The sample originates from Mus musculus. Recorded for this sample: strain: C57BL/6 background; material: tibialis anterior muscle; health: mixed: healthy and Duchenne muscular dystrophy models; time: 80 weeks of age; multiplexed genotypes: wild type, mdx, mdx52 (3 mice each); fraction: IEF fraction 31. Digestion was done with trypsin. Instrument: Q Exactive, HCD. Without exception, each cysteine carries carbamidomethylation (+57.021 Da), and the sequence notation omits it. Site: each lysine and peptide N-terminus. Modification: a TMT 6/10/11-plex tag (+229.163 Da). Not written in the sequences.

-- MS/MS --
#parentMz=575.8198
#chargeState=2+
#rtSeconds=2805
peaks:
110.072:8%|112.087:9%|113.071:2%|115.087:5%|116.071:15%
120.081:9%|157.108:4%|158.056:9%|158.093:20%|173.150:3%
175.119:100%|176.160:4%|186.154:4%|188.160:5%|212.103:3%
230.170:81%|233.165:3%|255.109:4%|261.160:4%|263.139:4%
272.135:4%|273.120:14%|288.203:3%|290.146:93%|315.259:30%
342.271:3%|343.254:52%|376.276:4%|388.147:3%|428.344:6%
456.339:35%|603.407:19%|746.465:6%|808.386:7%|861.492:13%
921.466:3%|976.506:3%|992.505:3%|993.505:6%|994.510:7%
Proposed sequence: IIFE[Methyl]DDR
Assignment confidence: 0.90
Modifications: methylation on E4
Chemical formula: C49[13C]4H84N11[15N]O16
Calculated mass: 1149.6233 Da
Error: +1.5 ppm
Cleavages seen: 6 of 6
Protein: Adenosine 5'-monophosphoramidase HINT1 (Hint1, P70349)
Neutral mass: 1149.625 Da
Residues the ladder does not order: none
Fragment assignments: y1 = 175.119 | y2 = 290.146 | y6 = 808.386 | b1 = 343.254 | b2 = 456.339 | b3 = 603.407 | b4 = 746.465 | b5 = 861.492 | y1-H2O = 157.108 | y1-NH3 = 158.093 | y2-H2O = 272.135 | y2-NH3 = 273.120 | y3-NH3 = 388.147 | a1 = 315.259 | a2 = 428.344 | int IF-CO = 233.165 | int IF = 261.160 | immonium R-NH3 = 112.087 | immonium F = 120.081 | cleaved tag = 230.170